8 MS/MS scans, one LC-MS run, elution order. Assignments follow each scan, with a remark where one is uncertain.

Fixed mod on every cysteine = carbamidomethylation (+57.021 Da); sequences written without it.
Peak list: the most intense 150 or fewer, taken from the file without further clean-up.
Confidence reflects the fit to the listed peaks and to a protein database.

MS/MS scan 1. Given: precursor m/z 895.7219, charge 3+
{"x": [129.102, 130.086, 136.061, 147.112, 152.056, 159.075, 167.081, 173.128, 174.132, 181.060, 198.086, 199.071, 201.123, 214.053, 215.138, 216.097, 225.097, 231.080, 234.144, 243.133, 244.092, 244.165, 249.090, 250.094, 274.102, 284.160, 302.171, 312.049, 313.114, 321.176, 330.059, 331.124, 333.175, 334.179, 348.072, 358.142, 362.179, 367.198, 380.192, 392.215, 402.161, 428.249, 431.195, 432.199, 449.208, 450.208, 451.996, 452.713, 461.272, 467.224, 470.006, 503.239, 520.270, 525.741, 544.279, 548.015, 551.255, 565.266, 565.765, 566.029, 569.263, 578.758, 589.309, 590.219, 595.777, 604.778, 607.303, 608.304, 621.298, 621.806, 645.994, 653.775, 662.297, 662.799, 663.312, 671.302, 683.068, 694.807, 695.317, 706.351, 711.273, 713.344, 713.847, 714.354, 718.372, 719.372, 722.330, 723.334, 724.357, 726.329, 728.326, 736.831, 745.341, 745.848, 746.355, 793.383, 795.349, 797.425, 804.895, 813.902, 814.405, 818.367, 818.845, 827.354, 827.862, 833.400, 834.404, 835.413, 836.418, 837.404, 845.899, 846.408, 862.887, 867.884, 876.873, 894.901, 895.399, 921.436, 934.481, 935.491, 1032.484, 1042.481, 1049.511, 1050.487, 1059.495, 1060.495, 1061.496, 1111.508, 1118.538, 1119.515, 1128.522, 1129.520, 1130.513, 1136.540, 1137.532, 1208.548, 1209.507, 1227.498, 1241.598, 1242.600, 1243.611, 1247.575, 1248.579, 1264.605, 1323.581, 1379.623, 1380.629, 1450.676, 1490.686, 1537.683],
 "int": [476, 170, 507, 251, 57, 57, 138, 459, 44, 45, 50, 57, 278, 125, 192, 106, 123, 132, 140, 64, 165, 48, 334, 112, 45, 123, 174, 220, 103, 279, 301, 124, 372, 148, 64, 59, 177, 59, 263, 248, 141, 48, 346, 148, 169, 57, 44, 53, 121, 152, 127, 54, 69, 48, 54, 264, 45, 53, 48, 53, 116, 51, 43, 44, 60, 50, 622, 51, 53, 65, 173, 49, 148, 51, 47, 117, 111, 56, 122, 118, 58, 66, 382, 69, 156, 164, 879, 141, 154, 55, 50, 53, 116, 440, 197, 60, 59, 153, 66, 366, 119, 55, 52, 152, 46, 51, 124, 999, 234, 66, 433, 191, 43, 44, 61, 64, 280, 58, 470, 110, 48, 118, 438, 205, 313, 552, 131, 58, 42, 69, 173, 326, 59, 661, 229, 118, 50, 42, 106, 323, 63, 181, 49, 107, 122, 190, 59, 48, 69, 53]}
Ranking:
  LEHSKES[Phospho]QESADQSDVIDSQASSK - highly likely, 85%
  LEHSKESQES[Phospho]ADQSDVIDSQASSK - less likely, 10%
Matched intensity: 44%
Ions assigned, taking the likeliest candidate: y(8) = 835.413 | y(7) = 722.330 | y(11) = 1136.540 | y(6) = 607.303 | y(1)-H2O = 129.102 | y(9) = 934.481 | y(10) = 1049.511 | y(3) = 321.176 | b(3) = 380.192 | y(1) = 147.112 | y(4) = 392.215 | y(8) iso1 = 836.418 | b(9)-H3PO4 = 1050.487 | a(2) = 215.138 | y(13) = 1379.623 | y(12)-NH3 = 1247.575 | b(3)-H2O = 362.179 | y(1)-NH3 = 130.086 | DQ internal = 244.092 | b(6) = 724.357 | b(15)-H3PO4^2 = 827.354 | b(4) = 467.224 | b(12)-H3PO4^2 = 662.297 | SADQ internal = 402.161 | y(7) iso1 = 723.334 | y(2) = 234.144 | DQS internal = 331.124 | HS internal = 225.097 | b(12)-H3PO4 = 1323.581 | b(6)-H2O = 706.351 | b(11)-H3PO4 = 1208.548 | b(10)-H3PO4^2 = 569.263 | y(9) iso1 = 935.491 | y(12) = 1264.605 | QS internal = 216.097 | DQS-H2O internal = 313.114 | y(5) = 520.270 | y(11)-NH3 = 1119.515 | b(2) = 243.133 | b(7)-H3PO4 = 793.383 | y(13) iso1 = 1380.629 | b(8)-H3PO4 = 921.436 | SA internal = 159.075 | y(15) = 1537.683 | y(6) iso1 = 608.304 | b(12)-H3PO4^2 iso1 = 662.799 | b(11)-H3PO4^2 = 604.778 | QS-H2O internal = 198.086 | y(12)-NH3 iso1 = 1248.579 | b(9)-H3PO4^2 = 525.741 | y(10)-NH3 = 1032.484 | b(15)-H3PO4^2 iso1 = 827.862 | SAD internal = 274.102 | y(11)-H2O = 1118.538

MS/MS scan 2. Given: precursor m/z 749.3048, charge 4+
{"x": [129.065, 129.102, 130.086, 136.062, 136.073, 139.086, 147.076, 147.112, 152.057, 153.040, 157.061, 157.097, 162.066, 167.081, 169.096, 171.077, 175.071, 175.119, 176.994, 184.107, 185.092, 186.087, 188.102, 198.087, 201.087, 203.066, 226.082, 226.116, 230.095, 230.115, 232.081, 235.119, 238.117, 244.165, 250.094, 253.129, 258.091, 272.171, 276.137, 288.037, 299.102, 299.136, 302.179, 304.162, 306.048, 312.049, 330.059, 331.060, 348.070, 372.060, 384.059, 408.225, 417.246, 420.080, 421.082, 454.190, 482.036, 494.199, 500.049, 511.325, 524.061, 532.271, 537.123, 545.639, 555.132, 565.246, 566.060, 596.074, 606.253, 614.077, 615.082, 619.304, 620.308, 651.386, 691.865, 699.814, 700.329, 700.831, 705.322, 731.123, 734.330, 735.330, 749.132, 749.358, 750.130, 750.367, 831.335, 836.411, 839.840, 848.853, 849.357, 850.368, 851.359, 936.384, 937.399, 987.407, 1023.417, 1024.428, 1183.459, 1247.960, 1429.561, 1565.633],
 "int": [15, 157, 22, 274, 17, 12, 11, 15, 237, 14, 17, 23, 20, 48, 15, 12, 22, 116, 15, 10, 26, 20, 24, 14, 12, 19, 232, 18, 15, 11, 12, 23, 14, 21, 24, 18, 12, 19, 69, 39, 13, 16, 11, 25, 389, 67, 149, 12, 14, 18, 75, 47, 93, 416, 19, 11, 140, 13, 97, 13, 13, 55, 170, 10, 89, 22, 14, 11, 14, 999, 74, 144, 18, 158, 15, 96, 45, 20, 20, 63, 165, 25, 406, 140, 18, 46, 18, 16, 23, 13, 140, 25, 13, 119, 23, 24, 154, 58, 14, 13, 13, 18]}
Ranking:
  M[Oxidation]KS[Phospho]SSSVTTSEAHPSTPCSSDDSDLER - less likely, 20%
  M[Oxidation]KSSSS[Phospho]VTTSEAHPSTPCSSDDSDLER - less likely, 15%
  M[Oxidation]KSS[Phospho]SSVTTSEAHPSTPCSSDDSDLER - less likely, 15%
  M[Oxidation]KSSS[Phospho]SVTTSEAHPSTPCSSDDSDLER - less likely, 15%
Ions assigned, taking the likeliest candidate: y(6) = 734.330 | y(9) = 1023.417 | y(5) = 619.304 | y(7) = 849.357 | y(8) = 936.384 | y(1) = 175.119 | y(3) = 417.246 | b(2) = 276.137 | y(9) iso1 = 1024.428 | y(4) = 532.271 | y(6) iso1 = 735.330 | y(7) iso1 = 850.368 | y(2) = 304.162 | b(18)-H3PO4^2 = 937.399 | b(7)-H3PO4 = 705.322 | y(5) iso1 = 620.308 | y(14) = 1565.633 | b(6)-H3PO4 = 606.253 | y(10) = 1183.459 | b(16)-H2O^2 = 848.853 | y(24)^3 = 851.359 | b(13) = 1429.561 | b(9)-H2O^2 = 494.199

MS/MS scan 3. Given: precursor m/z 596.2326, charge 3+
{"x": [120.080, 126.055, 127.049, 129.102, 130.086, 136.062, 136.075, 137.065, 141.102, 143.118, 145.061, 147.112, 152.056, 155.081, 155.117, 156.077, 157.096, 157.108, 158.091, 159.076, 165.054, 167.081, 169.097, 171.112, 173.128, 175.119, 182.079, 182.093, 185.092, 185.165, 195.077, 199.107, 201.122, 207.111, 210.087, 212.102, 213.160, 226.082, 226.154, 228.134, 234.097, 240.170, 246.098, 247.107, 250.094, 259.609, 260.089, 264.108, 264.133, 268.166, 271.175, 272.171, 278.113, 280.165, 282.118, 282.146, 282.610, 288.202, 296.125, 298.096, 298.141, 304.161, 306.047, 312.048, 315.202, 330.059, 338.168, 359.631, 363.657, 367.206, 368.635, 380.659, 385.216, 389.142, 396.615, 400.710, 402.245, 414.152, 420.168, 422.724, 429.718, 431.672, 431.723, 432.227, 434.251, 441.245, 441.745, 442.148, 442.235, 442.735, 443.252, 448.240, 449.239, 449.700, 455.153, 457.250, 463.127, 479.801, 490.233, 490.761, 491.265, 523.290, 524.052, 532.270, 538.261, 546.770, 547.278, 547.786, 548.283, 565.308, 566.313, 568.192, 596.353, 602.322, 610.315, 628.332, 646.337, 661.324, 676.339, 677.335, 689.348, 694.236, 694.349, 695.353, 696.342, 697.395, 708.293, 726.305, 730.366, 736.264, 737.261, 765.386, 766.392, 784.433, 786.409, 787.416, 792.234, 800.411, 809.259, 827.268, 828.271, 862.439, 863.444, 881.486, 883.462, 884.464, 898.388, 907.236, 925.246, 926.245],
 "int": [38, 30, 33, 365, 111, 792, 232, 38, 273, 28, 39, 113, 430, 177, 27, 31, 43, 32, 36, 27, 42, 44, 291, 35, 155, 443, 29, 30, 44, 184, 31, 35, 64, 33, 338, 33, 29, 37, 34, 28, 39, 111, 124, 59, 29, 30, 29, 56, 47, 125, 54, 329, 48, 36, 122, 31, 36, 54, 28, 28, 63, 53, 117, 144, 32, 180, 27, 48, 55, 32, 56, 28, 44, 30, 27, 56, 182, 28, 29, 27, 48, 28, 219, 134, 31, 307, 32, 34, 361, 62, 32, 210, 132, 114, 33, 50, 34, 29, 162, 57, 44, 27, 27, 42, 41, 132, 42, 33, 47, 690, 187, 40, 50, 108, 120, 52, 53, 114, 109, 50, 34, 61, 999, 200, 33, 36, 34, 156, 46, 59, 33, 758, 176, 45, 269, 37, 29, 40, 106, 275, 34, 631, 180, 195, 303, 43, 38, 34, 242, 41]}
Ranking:
  GSHCSGS[Phospho]GDPAEYNLR - about even, 50%
  GSHCS[Phospho]GSGDPAEYNLR - about even, 45%
Ions assigned, taking the likeliest candidate: y(5) = 694.349 | y(6) = 765.386 | y(4) = 565.308 | y(7) = 862.439 | y(1) = 175.119 | b(9)-H3PO4 = 827.268 | b(9) = 925.246 | immonium Y = 136.075 | y(7)^2 = 431.723 | y(5) iso1 = 695.353 | y(4) iso1 = 566.313 | y(3) = 402.245 | y(7) iso1 = 863.444 | y(6) iso1 = 766.392 | y(7)^2 iso1 = 432.227 | b(3) = 282.118 | y(5)-H2O = 676.339 | PAE internal = 298.141 | b(3)-H2O = 264.108 | y(2)-NH3 = 271.175 | y(2) = 288.202 | y(4)-NH3 = 548.283 | y(3)-NH3 = 385.216 | b(9) iso1 = 926.245 | b(6)-H2O = 568.192 | b(2) = 145.061 | y(1)-NH3 = 158.091 | b(9)-H3PO4 iso1 = 828.271 | b(9)^2 = 463.127 | b(4) = 442.148 | b(9)-H2O = 907.236 | b(2)-H2O = 127.049 | y(1)-H2O = 157.108 | a(4) = 414.152

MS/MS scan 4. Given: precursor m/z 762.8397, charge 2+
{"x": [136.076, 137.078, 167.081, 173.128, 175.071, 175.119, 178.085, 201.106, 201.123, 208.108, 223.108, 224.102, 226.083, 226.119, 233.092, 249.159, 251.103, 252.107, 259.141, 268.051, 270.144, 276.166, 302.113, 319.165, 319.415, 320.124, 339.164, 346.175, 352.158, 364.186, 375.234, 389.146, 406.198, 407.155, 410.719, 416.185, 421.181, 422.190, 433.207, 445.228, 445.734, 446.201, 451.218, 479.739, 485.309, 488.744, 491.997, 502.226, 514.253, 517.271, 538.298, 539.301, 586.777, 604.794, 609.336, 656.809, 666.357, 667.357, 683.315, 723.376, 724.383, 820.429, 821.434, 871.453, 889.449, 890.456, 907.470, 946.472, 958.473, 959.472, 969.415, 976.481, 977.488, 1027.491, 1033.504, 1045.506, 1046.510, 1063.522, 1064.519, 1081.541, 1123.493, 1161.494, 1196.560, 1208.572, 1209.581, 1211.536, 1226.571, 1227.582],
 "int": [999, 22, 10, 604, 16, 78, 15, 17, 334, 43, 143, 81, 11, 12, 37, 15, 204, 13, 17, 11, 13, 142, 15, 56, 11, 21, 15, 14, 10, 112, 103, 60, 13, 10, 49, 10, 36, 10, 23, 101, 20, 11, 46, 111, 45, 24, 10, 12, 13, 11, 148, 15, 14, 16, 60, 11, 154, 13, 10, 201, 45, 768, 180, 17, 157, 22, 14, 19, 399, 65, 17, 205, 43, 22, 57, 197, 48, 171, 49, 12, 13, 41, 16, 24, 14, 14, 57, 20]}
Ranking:
  SLYSSS[Phospho]PGGAYVTR - almost certain, 98%
Matched intensity: 77%
Ions assigned: immonium Y = 136.076 | y(8) = 820.429 | a(2) = 173.128 | b(2) = 201.123 | y(10)-H3PO4 = 976.481 | YS internal = 251.103 | y(7) = 723.376 | y(8) iso1 = 821.434 | y(11)-H3PO4 = 1063.522 | y(9)-H3PO4 = 889.449 | y(6) = 666.357 | y(4) = 538.298 | YS-CO internal = 223.108 | y(2) = 276.166 | b(3) = 364.186 | y(3) = 375.234 | y(9)-H3PO4^2 = 445.228 | y(1) = 175.119 | y(5) = 609.336 | y(12)-H3PO4 = 1226.571 | y(11)-H3PO4 iso1 = 1064.519 | y(8)^2 = 410.719 | b(4) = 451.218 | y(7) iso1 = 724.383 | y(10)-H3PO4 iso1 = 977.488 | y(11) = 1161.494 | YS-H2O internal = 233.092 | y(10)-H3PO4^2 = 488.744 | b(4)-H2O = 433.207 | y(9)-H3PO4 iso1 = 890.456 | immonium Y iso1 = 137.078 | y(9)-H3PO4^2 iso1 = 445.734 | y(12)-H3PO4 iso1 = 1227.582 | y(9)-H2O = 969.415 | y(2)-NH3 = 259.141 | SS internal = 175.071 | y(4) iso1 = 539.301 | b(3)-H2O = 346.175 | y(6) iso1 = 667.357 | YS internal iso1 = 252.107 | PGGAY internal = 446.201

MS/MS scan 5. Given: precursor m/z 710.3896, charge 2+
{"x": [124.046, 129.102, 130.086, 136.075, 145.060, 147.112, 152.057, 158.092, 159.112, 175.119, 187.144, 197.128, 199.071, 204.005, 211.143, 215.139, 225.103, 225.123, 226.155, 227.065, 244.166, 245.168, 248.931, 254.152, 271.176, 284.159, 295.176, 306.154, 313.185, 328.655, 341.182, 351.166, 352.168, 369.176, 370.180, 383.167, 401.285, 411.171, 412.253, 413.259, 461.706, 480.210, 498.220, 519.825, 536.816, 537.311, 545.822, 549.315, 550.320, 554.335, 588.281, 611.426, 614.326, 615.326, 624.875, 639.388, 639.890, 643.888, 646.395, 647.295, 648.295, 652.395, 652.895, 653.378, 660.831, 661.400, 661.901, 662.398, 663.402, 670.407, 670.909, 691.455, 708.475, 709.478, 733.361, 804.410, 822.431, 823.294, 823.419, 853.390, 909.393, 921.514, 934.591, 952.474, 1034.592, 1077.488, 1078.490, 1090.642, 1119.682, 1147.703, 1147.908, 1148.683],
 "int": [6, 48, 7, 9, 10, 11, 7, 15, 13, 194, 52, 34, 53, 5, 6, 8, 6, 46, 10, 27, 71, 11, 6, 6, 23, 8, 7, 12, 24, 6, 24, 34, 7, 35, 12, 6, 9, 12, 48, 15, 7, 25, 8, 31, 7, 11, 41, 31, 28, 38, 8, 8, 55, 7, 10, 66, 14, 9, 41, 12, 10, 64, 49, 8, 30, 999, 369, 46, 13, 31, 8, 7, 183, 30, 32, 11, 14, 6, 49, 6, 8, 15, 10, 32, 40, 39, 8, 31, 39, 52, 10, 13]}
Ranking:
  TLS[Phospho]SSRPPLLLR - highly likely, 85%
  T[Phospho]LSSSRPPLLLR - less likely, 5%
Matched intensity: 61%
Ions assigned, taking the likeliest candidate: prec-H3PO4^2 = 661.400 | prec-H3PO4^2 iso1 = 661.901 | y(1) = 175.119 | y(6) = 708.475 | b(6)-H3PO4 = 614.326 | a(2) = 187.144 | b(11)-H3PO4 = 1147.703 | prec-H3PO4^2 iso2 = 662.398 | b(10)-H3PO4 = 1034.592 | y(10)-H3PO4^2 = 554.335 | b(2)-H2O = 197.128 | y(9)^2 = 519.825 | y(6) iso1 = 709.478 | y(2)-NH3 = 271.176 | y(1)-NH3 = 158.092 | b(9)-H3PO4 = 921.514 | y(8)-NH3 = 934.591 | y(3) = 401.285 | b(2) = 215.139 | y(5) = 611.426 | b(3)-H3PO4 = 284.159 | b(6)-H3PO4 iso1 = 615.326 | y(6)-NH3 = 691.455 | PL internal = 211.143

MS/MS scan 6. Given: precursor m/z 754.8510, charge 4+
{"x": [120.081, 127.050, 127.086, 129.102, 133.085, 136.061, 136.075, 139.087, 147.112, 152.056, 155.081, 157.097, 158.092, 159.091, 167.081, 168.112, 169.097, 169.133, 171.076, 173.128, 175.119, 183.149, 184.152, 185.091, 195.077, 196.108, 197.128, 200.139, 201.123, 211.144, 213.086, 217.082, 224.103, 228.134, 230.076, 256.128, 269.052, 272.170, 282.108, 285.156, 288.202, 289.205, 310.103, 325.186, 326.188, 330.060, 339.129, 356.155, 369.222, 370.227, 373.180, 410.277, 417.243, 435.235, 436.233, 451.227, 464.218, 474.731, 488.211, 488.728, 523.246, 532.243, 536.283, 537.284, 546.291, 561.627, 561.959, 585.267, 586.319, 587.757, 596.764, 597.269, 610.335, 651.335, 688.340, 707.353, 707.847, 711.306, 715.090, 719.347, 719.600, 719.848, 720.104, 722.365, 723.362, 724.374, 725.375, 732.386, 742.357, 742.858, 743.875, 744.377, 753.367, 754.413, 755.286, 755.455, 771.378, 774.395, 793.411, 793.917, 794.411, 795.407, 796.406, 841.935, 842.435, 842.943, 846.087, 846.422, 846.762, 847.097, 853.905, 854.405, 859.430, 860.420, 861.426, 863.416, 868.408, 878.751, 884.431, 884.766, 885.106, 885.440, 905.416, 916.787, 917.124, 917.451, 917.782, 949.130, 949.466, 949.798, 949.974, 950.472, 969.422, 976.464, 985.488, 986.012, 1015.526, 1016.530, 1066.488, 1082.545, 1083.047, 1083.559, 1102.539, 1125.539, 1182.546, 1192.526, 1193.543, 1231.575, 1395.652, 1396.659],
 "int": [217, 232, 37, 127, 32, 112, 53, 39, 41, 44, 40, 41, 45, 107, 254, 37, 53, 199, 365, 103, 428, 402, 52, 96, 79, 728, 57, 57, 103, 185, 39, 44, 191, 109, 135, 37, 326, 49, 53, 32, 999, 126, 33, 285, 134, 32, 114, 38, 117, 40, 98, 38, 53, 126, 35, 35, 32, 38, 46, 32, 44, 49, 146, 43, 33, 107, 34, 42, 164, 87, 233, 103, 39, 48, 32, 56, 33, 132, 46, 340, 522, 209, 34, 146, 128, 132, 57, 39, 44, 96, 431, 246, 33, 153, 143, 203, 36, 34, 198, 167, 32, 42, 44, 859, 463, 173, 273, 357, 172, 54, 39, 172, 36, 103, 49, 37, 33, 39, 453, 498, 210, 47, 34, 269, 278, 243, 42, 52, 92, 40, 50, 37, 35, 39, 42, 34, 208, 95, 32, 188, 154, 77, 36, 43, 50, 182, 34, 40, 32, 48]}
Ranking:
  TS[Phospho]PDSERPPASEPVWERPWSVEEIR - highly likely, 90%
  T[Phospho]SPDSERPPASEPVWERPWSVEEIR - less likely, 5%
Matched intensity: 50%
Ions assigned, taking the likeliest candidate: y(2) = 288.202 | y(13)^2 = 841.935 | y(22)^3 iso1 = 884.766 | y(13)^2 iso1 = 842.435 | y(22)^3 = 884.431 | y(11)^2 = 743.875 | y(1) = 175.119 | b(2)-H3PO4 = 171.076 | y(21)^3 iso1 = 846.422 | b(2) = 269.052 | y(23)^3 iso1 = 917.124 | y(21)^3 = 846.087 | y(23)^3 = 916.787 | y(11)^2 iso1 = 744.377 | y(23)^3 iso2 = 917.451 | y(22)^3 iso2 = 885.106 | y(8) = 1015.526 | PV-CO internal = 169.133 | y(12)^2 = 793.411 | y(18)^2 = 1082.545 | y(13)^2 iso2 = 842.943 | y(21)^3 iso2 = 846.762 | y(12)^2 iso1 = 793.917 | y(9)^2 = 586.319 | y(18)^2 iso1 = 1083.047 | y(2) iso1 = 289.205 | y(13)^3 = 561.627 | immonium W = 159.091 | SER internal = 373.180 | PD-CO internal = 185.091 | y(8) iso1 = 1016.530 | PV internal = 197.128 | y(21)^3 iso3 = 847.097 | y(3) = 417.243 | PA internal = 169.097 | y(22)^3 iso3 = 885.440 | DSER internal = 488.211 | y(1)-NH3 = 158.092 | SE internal = 217.082 | y(23)^3 iso3 = 917.782 | y(16)^2 = 985.488 | y(6) = 732.386 | PD internal = 213.086 | PAS internal = 256.128 | y(7)-NH3^2 = 451.227 | y(13)^3 iso1 = 561.959 | y(4) = 546.291 | y(12)^2 iso2 = 794.411

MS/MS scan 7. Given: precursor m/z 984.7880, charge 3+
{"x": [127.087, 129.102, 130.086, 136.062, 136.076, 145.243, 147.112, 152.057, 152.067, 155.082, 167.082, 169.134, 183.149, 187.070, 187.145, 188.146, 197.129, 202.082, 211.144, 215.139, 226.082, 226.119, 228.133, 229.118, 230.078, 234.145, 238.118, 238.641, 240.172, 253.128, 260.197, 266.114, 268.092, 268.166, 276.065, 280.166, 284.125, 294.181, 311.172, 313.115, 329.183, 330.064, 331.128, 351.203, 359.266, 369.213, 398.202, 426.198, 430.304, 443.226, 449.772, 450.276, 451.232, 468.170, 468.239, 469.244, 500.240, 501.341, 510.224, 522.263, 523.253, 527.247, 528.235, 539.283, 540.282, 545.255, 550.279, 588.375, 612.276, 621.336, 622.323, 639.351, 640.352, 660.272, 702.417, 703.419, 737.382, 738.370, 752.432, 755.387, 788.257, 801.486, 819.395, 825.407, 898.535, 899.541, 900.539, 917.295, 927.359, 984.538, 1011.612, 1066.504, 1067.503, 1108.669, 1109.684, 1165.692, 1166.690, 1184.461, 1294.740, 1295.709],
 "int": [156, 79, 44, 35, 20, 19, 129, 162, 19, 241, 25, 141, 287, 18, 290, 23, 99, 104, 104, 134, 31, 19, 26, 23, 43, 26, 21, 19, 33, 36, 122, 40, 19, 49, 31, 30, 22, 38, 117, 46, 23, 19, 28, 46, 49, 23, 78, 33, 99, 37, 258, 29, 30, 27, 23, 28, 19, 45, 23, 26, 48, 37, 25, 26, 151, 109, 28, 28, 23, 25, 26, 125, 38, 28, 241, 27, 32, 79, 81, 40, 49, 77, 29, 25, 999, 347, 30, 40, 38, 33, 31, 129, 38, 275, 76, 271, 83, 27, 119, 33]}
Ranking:
  TLENSPISSCDTS[Phospho]DAEGPLPVNSAAVLK - less likely, 35%
  TLENSPISS[Phospho]CDTSDAEGPLPVNSAAVLK - less likely, 25%
  TLENSPIS[Phospho]SCDTSDAEGPLPVNSAAVLK - less likely, 20%
  TLENSPISSCDT[Phospho]SDAEGPLPVNSAAVLK - less likely, 15%
Ions assigned, taking the likeliest candidate: y(9) = 898.535 | y(9) iso1 = 899.541 | a(2) = 187.145 | PI-CO internal = 183.149 | y(11) = 1108.669 | y(12) = 1165.692 | y(9)^2 = 449.772 | GP internal = 155.082 | y(7) = 702.417 | GP-CO internal = 127.087 | PVNSAA internal = 540.282 | b(2) = 215.139 | y(1) = 147.112 | y(13)-NH3^2 = 639.351 | y(2) = 260.197 | y(13) = 1294.740 | PVN internal = 311.172 | b(5) = 545.255 | PI internal = 211.144 | NS internal = 202.082 | b(2)-H2O = 197.129 | y(4) = 430.304 | y(12) iso1 = 1166.690 | b(7)-NH3 = 738.370 | y(1)-H2O = 129.102 | PVNS internal = 398.202 | y(8) = 801.486 | y(3) = 359.266 | GPL internal = 268.166 | ENS-H2O internal = 313.115 | y(5) = 501.341 | y(1)-NH3 = 130.086 | EGP-H2O internal = 266.114 | b(7) = 755.387 | b(5)-H2O = 527.247 | b(7)-H2O = 737.382 | y(10) = 1011.612 | CD internal = 276.065 | y(9) iso2 = 900.539 | y(9)^2 iso1 = 450.276 | ENS internal = 331.128 | y(6) = 588.375 | PVNSA internal = 469.244 | y(7) iso1 = 703.419 | b(5)-NH3 = 528.235 | b(8)-NH3 = 825.407 | SAAV internal = 329.183 | a(2) iso1 = 188.146 | EGP internal = 284.125 | DA internal = 187.070

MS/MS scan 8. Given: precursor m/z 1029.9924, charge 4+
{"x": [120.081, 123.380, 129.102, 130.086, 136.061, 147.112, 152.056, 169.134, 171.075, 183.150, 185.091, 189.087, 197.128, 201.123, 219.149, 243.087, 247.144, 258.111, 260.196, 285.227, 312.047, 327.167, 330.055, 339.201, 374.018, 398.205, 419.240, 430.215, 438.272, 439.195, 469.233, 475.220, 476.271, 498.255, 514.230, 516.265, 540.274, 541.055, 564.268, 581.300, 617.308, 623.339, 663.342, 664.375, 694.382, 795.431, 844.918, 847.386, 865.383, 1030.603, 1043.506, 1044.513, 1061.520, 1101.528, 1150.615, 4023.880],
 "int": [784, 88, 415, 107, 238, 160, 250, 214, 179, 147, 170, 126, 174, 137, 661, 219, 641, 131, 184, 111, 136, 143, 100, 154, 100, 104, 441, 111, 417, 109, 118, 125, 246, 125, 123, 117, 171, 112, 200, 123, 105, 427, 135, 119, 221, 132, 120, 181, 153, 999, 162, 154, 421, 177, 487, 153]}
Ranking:
  VFTSDISDPVVAS[Phospho]TSQAPGMNLSHSASSLSLQQAFSELK - less likely, 20%
  VFTSDISDPVVASTS[Phospho]QAPGMNLSHSASSLSLQQAFSELK - less likely, 15%
  VFTSDISDPVVASTSQAPGMNLSHSAS[Phospho]SLSLQQAFSELK - less likely, 15%
  VFTSDISDPVVASTSQAPGMNLSHS[Phospho]ASSLSLQQAFSELK - less likely, 10%
Ions assigned, taking the likeliest candidate: immonium F = 120.081 | a(2) = 219.149 | b(2) = 247.144 | y(10) = 1150.615 | y(5) = 623.339 | b(10) = 1061.520 | y(1)-H2O = 129.102 | y(4) = 476.271 | y(6) = 694.382 | PV-CO internal = 169.134 | y(2) = 260.196 | b(8)-H2O = 847.386 | TS-H2O internal = 171.075 | PV internal = 197.128 | b(10)-H2O = 1043.506 | y(1) = 147.112 | b(10)-H2O iso1 = 1044.513 | b(8) = 865.383 | IS internal = 201.123 | b(6) = 663.342 | TS internal = 189.087 | y(1)-NH3 = 130.086

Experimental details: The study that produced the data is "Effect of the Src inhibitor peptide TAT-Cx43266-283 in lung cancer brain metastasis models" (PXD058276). Origin (species): Mus musculus. Sample details: extract: phosphopeptides (titanium dioxide enrichment). enzyme=trypsin. The peptides were measured on Q Exactive.